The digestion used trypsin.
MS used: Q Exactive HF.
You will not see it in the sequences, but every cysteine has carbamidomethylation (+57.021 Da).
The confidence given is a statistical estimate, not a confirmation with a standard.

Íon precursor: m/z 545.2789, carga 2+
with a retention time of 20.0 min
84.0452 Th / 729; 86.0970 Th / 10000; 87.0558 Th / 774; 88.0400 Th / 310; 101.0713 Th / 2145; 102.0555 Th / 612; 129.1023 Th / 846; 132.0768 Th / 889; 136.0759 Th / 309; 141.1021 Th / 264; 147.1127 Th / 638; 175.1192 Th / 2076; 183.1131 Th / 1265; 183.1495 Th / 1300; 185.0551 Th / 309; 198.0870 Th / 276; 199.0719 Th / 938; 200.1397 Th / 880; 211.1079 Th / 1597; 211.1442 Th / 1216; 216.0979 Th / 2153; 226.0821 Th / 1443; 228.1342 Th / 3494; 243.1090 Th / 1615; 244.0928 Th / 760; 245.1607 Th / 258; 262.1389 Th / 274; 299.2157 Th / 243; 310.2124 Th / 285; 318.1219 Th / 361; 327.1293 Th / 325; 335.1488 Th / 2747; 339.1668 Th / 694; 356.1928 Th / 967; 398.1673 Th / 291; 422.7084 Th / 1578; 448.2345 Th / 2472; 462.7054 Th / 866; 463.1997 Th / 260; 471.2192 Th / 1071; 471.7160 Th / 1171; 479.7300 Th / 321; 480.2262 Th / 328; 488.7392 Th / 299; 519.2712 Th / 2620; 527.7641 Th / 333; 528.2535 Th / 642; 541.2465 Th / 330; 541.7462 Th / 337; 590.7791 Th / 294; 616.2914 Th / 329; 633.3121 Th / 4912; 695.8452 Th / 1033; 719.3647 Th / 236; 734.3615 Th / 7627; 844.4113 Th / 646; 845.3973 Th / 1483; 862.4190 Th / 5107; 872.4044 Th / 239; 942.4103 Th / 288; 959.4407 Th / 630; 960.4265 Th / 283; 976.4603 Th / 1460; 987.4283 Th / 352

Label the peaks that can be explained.
- 175.12: y1
- 335.15: y2
- 448.23: y3
- 519.27: y4
- 633.31: y5
- 734.36: y6
- 862.42: y7
- 976.46: y8
- 488.74: y8²⁺
- 228.13: b2
- 356.19: b3
- 318.12: y2-NH3
- 616.29: y5-NH3
- 844.41: y7-H2O
- 845.40: y7-NH3
- 422.71: y7-H2O²⁺
- 959.44: y8-NH3
- 479.73: y8-H2O²⁺
- 480.23: y8-NH3²⁺
- 211.11: b2-NH3
- 339.17: b3-NH3
- 200.14: a2
- 198.09: int. TN-H2O
- 216.10: int. TN
- 243.11: int. NQ
- 84.05: Imm-Q-NH3
- 86.10: Imm-L/I
- 87.06: Imm-N
- 101.07: Imm-Q

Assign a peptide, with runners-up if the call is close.
INQTNAICR (99%)

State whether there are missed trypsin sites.
The peptide contains none.

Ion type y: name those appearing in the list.
y1, y2, y3, y4, y5, y6, y7 and y8.